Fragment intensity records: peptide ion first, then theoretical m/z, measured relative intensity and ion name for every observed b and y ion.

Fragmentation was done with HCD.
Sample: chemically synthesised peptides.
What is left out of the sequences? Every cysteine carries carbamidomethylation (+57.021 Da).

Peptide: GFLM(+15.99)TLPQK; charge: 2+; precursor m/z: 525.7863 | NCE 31
[147.11]=1060 <y1>
[205.10]=2732 <b2>
[275.17]=493 <y2>
[318.18]=1682 <b3>
[367.20]=320 <y6 2+>
[372.22]=10000 <y3>
[423.74]=2010 <y7 2+>
[465.22]=366 <b4>
[485.31]=1262 <y4>
[497.28]=323 <y8 2+>
[566.26]=266 <b5>
[586.36]=3411 <y5>
[679.35]=140 <b6>
[733.39]=4175 <y6>
[846.48]=2225 <y7>
[904.46]=39 <b8>

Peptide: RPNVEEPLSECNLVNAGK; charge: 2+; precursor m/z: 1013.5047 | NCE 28
[147.11]=1051 <y1>
[204.13]=4319 <y2>
[254.16]=1243 <b2>
[275.17]=4426 <y3>
[368.20]=590 <b3>
[389.21]=10000 <y4>
[488.28]=3286 <y5>
[596.32]=1666 <b5>
[601.37]=614 <y6>
[656.30]=770 <b11 2+>
[713.33]=2900 <b12 2+>
[715.41]=699 <y7>
[725.36]=6719 <b6>
[769.87]=6035 <b13 2+>
[819.40]=1730 <b14 2+>
[875.44]=1165 <y8>
[876.42]=1096 <b15 2+>
[911.94]=3643 <b16 2+>
[935.49]=4089 <b8>
[1004.48]=7598 <y9>
[1022.53]=1844 <b9>
[1091.52]=1256 <y10>
[1151.57]=3777 <b10>
[1301.65]=2152 <y12>
[1311.60]=1165 <b11>
[1425.64]=1299 <b12>
[1538.73]=2803 <b13>
[1637.80]=5054 <b14>
[1751.84]=1552 <b15>
[1822.88]=1148 <b16>

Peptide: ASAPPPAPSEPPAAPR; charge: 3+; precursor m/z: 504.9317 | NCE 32
[159.08]=1458 <b2>
[172.11]=171 <y3 2+>
[175.12]=792 <y1>
[230.11]=338 <b3>
[256.15]=1605 <y5 2+>
[272.17]=375 <y2>
[304.68]=8384 <y6 2+>
[327.17]=319 <b4>
[343.21]=786 <y3>
[414.25]=1492 <y4>
[424.22]=303 <b5>
[461.24]=475 <y9 2+>
[511.30]=8408 <y5>
[521.27]=2085 <b6>
[545.29]=706 <y11 2+>
[592.31]=251 <b7>
[593.81]=10000 <y12 2+>
[608.35]=5186 <y6>
[642.34]=5068 <y13 2+>
[677.86]=236 <y14 2+>
[824.43]=303 <y8>
[921.48]=1442 <y9>
[992.52]=278 <y10>
[1089.57]=1490 <y11>
[1186.62]=671 <y12>

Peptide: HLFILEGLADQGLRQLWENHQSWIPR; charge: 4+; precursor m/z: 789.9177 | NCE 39
[175.12]=1431 <y1>
[251.15]=10000 <b2>
[272.17]=2993 <y2>
[385.26]=941 <y3>
[398.22]=2554 <b3>
[405.73]=137 <b7 2+>
[462.25]=730 <y7 2+>
[511.30]=1433 <b4>
[519.27]=414 <y8 2+>
[571.34]=1146 <y4>
[583.79]=117 <y9 2+>
[624.39]=546 <b5>
[658.37]=3696 <y5>
[676.83]=136 <y10 2+>
[683.36]=576 <y16 3+>
[753.43]=282 <b6>
[786.43]=2576 <y6>
[802.08]=159 <y20 3+>
[810.45]=645 <b7>
[846.47]=195 <b15 2+>
[875.45]=227 <y13 2+>
[882.79]=201 <y22 3+>
[903.01]=141 <b16 2+>
[923.48]=904 <y7>
[960.50]=561 <y15 2+>
[969.51]=137 <y24 3+>
[1024.53]=2177 <y16 2+>
[1037.53]=748 <y8>
[1082.05]=692 <y17 2+>
[1117.56]=1498 <y18 2+>
[1117.59]=1498 <b19 2+>
[1166.57]=437 <y9>
[1174.11]=598 <y19 2+>
[1202.62]=1920 <y20 2+>
[1267.14]=1716 <y21 2+>
[1294.68]=248 <b12>
[1323.68]=1400 <y22 2+>
[1352.65]=297 <y10>
[1380.22]=293 <y23 2+>
[1465.73]=175 <y11>
[1593.79]=170 <y12>

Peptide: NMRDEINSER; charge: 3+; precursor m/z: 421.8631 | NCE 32
[175.12]=3582 <y1>
[196.10]=145 <y3 2+>
[246.09]=177 <b2>
[253.12]=66 <y4 2+>
[259.11]=88 <b4 2+>
[304.16]=1015 <y2>
[323.63]=155 <b5 2+>
[391.19]=4417 <y3>
[402.19]=259 <b3>
[505.24]=10000 <y4>
[509.75]=1615 <y8 2+>
[517.22]=1466 <b4>
[575.27]=1494 <y9 2+>
[646.26]=6724 <b5>
[747.36]=140 <y6>
[759.35]=740 <b6>
[862.39]=164 <y7>
[873.39]=85 <b7>

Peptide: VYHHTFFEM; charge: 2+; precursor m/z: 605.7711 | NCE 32
[150.06]=10000 <y1>
[263.14]=933 <b2>
[279.10]=1272 <y2>
[319.66]=954 <b5 2+>
[393.19]=2932 <b6 2+>
[400.20]=5747 <b3>
[426.17]=547 <y3>
[466.72]=2527 <b7 2+>
[531.25]=1552 <b8 2+>
[537.26]=3438 <b4>
[638.30]=5317 <b5>
[785.37]=7051 <b6>
[811.34]=748 <y6>
[932.44]=3962 <b7>
[948.40]=1589 <y7>
[1061.48]=1940 <b8>
[1111.47]=487 <y8>

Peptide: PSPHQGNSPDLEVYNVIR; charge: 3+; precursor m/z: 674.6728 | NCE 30
[175.12]=1588 <y1>
[185.09]=1715 <b2>
[274.13]=296 <b5 2+>
[282.14]=104 <b3>
[288.20]=1088 <y2>
[302.65]=126 <b6 2+>
[332.69]=320 <y5 2+>
[359.67]=794 <b7 2+>
[382.23]=220 <y6 2+>
[387.27]=1002 <y3>
[403.18]=1722 <b8 2+>
[419.20]=1157 <b4>
[451.71]=292 <b9 2+>
[501.31]=3591 <y4>
[509.22]=7607 <b10 2+>
[547.26]=994 <b5>
[565.76]=1865 <b11 2+>
[609.33]=1659 <y10 2+>
[630.29]=4578 <b12 2+>
[652.85]=279 <y11 2+>
[664.38]=10000 <y5>
[679.82]=945 <b13 2+>
[718.33]=998 <b7>
[763.45]=7837 <y6>
[805.36]=2246 <b8>
[870.94]=298 <y15 2+>
[892.49]=5728 <y7>
[919.46]=578 <y16 2+>
[962.98]=244 <y17 2+>
[1005.57]=1649 <y8>
[1017.44]=1626 <b10>
[1120.60]=1238 <y9>
[1130.52]=681 <b11>
[1217.65]=1131 <y10>
[1259.57]=890 <b12>
[1358.63]=191 <b13>
[1475.75]=177 <y13>

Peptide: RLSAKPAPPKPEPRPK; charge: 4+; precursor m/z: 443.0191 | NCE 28
[147.11]=50 <y1>
[244.17]=83 <y2>
[249.16]=290 <y4 2+>
[270.19]=97 <b2>
[274.50]=35 <b8 3+>
[278.68]=282 <b5 2+>
[313.68]=29 <y5 2+>
[327.21]=1246 <b6 2+>
[349.21]=760 <y9 3+>
[349.55]=479 <b10 3+>
[357.22]=370 <b3>
[362.21]=2169 <y6 2+>
[362.73]=2998 <b7 2+>
[381.90]=144 <b11 3+>
[400.27]=1656 <y3>
[405.24]=4097 <y11 3+>
[411.25]=1627 <b8 2+>
[424.92]=370 <b12 3+>
[426.26]=198 <y7 2+>
[428.26]=3760 <b4>
[447.94]=86 <y12 3+>
[459.78]=1025 <b9 2+>
[474.78]=432 <y8 2+>
[497.32]=2488 <y4>
[509.30]=50 <b14 3+>
[523.31]=10000 <y9 2+>
[523.83]=6279 <b10 2+>
[556.36]=3936 <b5>
[558.83]=1216 <y10 2+>
[607.36]=3220 <y11 2+>
[626.36]=258 <y5>
[636.87]=148 <b12 2+>
[653.41]=137 <b6>
[671.40]=26 <y12 2+>
[723.41]=1879 <y6>
[821.50]=68 <b8>
[851.51]=81 <y7>
[948.56]=257 <y8>
[1045.62]=73 <y9>

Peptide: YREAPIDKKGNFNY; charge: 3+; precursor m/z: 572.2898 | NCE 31
[182.08]=4534 <y1>
[225.11]=121 <b3 2+>
[260.63]=1220 <b4 2+>
[296.12]=1136 <y2>
[309.16]=8091 <b5 2+>
[320.17]=393 <b2>
[365.70]=496 <b6 2+>
[423.21]=508 <b7 2+>
[435.73]=722 <y7 2+>
[443.19]=129 <y3>
[449.21]=869 <b3>
[487.26]=121 <b8 2+>
[493.24]=206 <y8 2+>
[520.25]=10000 <b4>
[579.82]=574 <b10 2+>
[598.31]=176 <y10 2+>
[617.30]=703 <b5>
[633.83]=152 <y11 2+>
[636.84]=1820 <b11 2+>
[698.35]=90 <y12 2+>
[710.37]=4912 <b12 2+>
[730.39]=2043 <b6>
[742.35]=713 <y6>
[767.39]=4380 <b13 2+>
[776.40]=1172 <y13 2+>
[845.42]=4158 <b7>
[870.45]=231 <y7>
[973.51]=712 <b8>
[985.47]=692 <y8>
[1101.61]=145 <b9>

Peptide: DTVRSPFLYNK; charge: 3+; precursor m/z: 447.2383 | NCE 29
[147.11]=2179 <y1>
[212.61]=256 <y3 2+>
[217.08]=2341 <b2>
[236.63]=202 <b4 2+>
[261.16]=4041 <y2>
[269.16]=682 <y4 2+>
[280.15]=491 <b5 2+>
[328.67]=1649 <b6 2+>
[391.22]=864 <y6 2+>
[402.21]=266 <b7 2+>
[424.22]=5947 <y3>
[472.25]=684 <b4>
[512.78]=2256 <y8 2+>
[537.30]=7158 <y4>
[559.28]=2627 <b5>
[562.32]=10000 <y9 2+>
[612.84]=1175 <y10 2+>
[684.37]=1438 <y5>
[781.42]=439 <y6>
[803.40]=3271 <b7>
[868.46]=221 <y7>
[916.49]=298 <b8>

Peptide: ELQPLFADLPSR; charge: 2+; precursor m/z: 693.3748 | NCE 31
[175.12]=2236 <y1>
[243.13]=1724 <b2>
[359.20]=1761 <y3>
[371.19]=1125 <b3>
[472.29]=2482 <y4>
[508.28]=1561 <y9 2+>
[587.31]=1337 <y5>
[658.35]=2705 <y6>
[805.42]=2476 <y7>
[918.50]=1312 <y8>
[1015.56]=10000 <y9>
[1143.62]=664 <y10>

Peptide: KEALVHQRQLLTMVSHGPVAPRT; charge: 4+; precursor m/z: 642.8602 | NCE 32
[120.07]=811 <y1>
[258.14]=915 <b2>
[320.69]=1785 <y6 2+>
[329.18]=538 <b3>
[373.22]=1652 <y3>
[417.73]=4559 <y8 2+>
[442.27]=598 <b4>
[444.26]=2330 <y4>
[461.25]=1321 <y9 2+>
[473.28]=531 <b12 3+>
[481.78]=310 <b8 2+>
[510.78]=422 <y10 2+>
[516.96]=211 <b13 3+>
[541.33]=539 <b5>
[543.32]=824 <y5>
[545.81]=502 <b9 2+>
[576.30]=346 <y11 2+>
[602.35]=864 <b10 2+>
[624.68]=1089 <b16 3+>
[626.83]=951 <y12 2+>
[631.02]=718 <y17 3+>
[640.38]=7950 <y6>
[658.89]=816 <b11 2+>
[676.70]=2363 <y18 3+>
[678.39]=326 <b6>
[683.37]=510 <y13 2+>
[697.40]=10000 <y7>
[709.06]=339 <b19 3+>
[709.42]=1583 <b12 2+>
[709.72]=1536 <y19 3+>
[732.74]=314 <b20 3+>
[739.91]=260 <y14 2+>
[747.42]=1198 <y20 3+>
[771.10]=4612 <y21 3+>
[774.94]=1616 <b13 2+>
[803.94]=252 <y15 2+>
[814.11]=4289 <y22 3+>
[824.47]=1813 <b14 2+>
[834.46]=1347 <y8>
[867.99]=2440 <b15 2+>
[921.49]=1289 <y9>
[965.03]=298 <b17 2+>
[1020.56]=333 <y10>

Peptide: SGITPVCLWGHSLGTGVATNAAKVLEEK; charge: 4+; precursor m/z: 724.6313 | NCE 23
[145.06]=138 <b2>
[147.11]=241 <y1>
[203.10]=33 <y3 2+>
[258.14]=1628 <b3>
[276.16]=450 <y2>
[359.19]=2598 <b4>
[456.25]=75 <b5>
[551.81]=128 <y10 2+>
[555.31]=91 <b6>
[604.80]=97 <b11 2+>
[609.00]=128 <y18 3+>
[628.01]=143 <y19 3+>
[665.37]=207 <y13 2+>
[690.03]=233 <y20 3+>
[727.73]=106 <y21 3+>
[744.41]=527 <y15 2+>
[781.07]=720 <y22 3+>
[793.41]=79 <b24 3+>
[814.09]=452 <y23 3+>
[816.48]=116 <y7>
[828.43]=157 <b8>
[844.46]=372 <y17 2+>
[846.44]=10000 <y24 3+>
[861.94]=83 <b17 2+>
[874.12]=341 <b26 3+>
[880.13]=5459 <y25 3+>
[887.52]=81 <y8>
[897.45]=156 <b18 2+>
[912.99]=223 <y18 2+>
[917.82]=387 <y26 3+>
[941.51]=402 <y19 2+>
[947.98]=94 <b19 2+>
[1001.56]=99 <y9>
[1034.54]=289 <y20 2+>
[1102.61]=130 <y10>
[1171.10]=211 <y22 2+>
[1173.65]=107 <y11>
[1208.59]=74 <b11>